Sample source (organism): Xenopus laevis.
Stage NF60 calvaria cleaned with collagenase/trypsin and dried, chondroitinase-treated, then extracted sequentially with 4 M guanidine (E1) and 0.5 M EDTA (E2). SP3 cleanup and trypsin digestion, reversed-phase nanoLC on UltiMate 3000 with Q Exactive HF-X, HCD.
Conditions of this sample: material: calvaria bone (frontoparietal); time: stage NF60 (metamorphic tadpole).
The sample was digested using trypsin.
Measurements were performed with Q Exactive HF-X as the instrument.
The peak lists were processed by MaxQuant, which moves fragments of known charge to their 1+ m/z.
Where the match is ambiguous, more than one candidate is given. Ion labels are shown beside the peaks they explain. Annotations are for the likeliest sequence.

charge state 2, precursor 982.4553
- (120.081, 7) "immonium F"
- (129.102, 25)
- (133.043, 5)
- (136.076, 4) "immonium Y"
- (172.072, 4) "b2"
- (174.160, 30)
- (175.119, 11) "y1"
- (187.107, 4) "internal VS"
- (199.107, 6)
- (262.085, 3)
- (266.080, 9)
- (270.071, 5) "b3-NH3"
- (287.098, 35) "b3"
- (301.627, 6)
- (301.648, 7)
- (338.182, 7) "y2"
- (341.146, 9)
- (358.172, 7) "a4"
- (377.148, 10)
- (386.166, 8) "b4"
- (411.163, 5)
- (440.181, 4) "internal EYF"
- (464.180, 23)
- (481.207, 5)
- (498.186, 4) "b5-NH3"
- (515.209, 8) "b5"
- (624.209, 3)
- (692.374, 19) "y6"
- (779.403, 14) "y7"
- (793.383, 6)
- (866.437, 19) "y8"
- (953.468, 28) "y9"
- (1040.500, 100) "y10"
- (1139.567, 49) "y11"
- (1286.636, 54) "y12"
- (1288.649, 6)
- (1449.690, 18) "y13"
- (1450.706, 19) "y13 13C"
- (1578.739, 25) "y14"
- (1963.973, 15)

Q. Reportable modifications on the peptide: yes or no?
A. No modifications to list.

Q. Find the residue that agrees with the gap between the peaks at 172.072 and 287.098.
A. A difference of 115.026 is observed; it matches aspartate (D), residue mass 115.027.

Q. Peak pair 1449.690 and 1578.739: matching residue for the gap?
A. With a residue mass of 129.043, glutamate (E) matches the gap of 129.049.

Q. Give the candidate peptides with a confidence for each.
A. GNDVEYFVSSSSPSGLYR - 0.99

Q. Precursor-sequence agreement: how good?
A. Theoretical m/z = 982.4552, thus error = +0.1 ppm.

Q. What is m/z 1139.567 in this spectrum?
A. The peak at m/z 1139.567 is assigned to y11, which represents the last 11 residues (VSSSSPSGLYR), charge 1+.

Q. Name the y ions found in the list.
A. y1, y2, y6, y7, y8, y9, y10, y11, y12, y13 and y14.

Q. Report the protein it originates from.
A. Protein NDNF (ndnf.S, A0A1L8HM31), residues 130 to 147.